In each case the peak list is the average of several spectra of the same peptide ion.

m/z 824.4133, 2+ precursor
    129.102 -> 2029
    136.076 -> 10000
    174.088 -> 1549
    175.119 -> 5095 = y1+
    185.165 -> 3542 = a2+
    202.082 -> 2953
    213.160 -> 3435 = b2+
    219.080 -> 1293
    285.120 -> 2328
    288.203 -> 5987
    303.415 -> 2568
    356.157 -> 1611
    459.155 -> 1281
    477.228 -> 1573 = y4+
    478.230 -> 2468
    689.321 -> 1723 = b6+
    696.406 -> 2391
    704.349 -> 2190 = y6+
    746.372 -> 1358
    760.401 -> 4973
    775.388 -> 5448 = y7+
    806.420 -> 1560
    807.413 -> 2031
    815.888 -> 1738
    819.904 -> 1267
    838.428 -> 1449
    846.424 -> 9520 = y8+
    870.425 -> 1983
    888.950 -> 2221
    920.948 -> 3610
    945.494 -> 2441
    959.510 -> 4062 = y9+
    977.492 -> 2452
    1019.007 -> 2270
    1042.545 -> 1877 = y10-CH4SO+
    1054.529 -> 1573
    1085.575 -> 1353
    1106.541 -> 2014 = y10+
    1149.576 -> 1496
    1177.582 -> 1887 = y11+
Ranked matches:
1. IVEEAM(ox)IAANIC(cam)AAR	0.99
PTMs: oxidation on M6 and carbamidomethylation on C12 | Formula: C68H118N20O23S2 | Calculated monoisotopic mass: 1646.8120 Da | Protein: Exoribonuclease 2 (rnb, P30850) | Residues: 388-402 | Order not shown by the fragments: I1-V2, N10-I11, C12-A14

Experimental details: Source species: Escherichia coli. The data were collected using HCD fragmentation.